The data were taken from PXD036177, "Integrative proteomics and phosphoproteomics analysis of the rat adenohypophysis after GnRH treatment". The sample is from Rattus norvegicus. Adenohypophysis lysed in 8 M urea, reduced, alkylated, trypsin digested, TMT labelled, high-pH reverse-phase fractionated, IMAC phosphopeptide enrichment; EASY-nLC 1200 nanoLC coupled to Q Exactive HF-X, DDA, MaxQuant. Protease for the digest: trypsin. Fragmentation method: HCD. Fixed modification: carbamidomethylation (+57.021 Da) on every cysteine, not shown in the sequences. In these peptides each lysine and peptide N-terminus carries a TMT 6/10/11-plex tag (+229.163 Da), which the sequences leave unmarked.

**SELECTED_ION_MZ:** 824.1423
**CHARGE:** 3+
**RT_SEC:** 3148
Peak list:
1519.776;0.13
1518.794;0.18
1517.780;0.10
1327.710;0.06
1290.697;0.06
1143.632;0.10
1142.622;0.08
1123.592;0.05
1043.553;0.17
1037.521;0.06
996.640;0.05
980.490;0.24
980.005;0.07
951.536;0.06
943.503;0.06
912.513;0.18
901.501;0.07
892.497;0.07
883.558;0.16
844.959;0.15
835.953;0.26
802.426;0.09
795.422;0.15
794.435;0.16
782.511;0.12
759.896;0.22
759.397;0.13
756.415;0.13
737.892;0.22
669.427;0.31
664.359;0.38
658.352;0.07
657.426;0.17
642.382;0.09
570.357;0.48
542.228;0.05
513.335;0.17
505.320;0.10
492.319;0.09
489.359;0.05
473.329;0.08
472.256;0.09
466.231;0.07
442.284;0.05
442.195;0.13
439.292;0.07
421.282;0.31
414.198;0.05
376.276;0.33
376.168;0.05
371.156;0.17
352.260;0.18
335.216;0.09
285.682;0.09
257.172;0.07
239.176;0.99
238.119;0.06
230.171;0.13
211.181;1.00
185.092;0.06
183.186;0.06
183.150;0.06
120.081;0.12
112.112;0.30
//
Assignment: RVDVEDLGVDFLTIVGHK - 0.99
Mods: only the fixed ones
Calculated mass: 2469.3997 Da
Share of listed intensity explained: 36%
Bonds covered: 9 of 17
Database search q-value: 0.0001
Protein match: Selenocysteine lyase (Scly, Q68FT9)
Annotated peaks: 120.081 immonium F, 230.171 whole tag, 257.172 y(2)^2, 285.682 y(3)^2, 335.216 y(4)^2, 376.276 y(1), 442.284 y(6)^2, 472.256 b(6)^2, 513.335 y(2), 570.357 y(3), 664.359 b(10)^2, 669.427 y(4), 737.892 b(11)^2, 782.511 y(5), 794.435 b(12)^2, 835.953 b(13)-H2O^2, 844.959 b(13)^2, 883.558 y(6), 892.497 b(14)-H2O^2, 901.501 b(14)^2, 943.503 b(6), 996.640 y(7), 1327.710 b(10)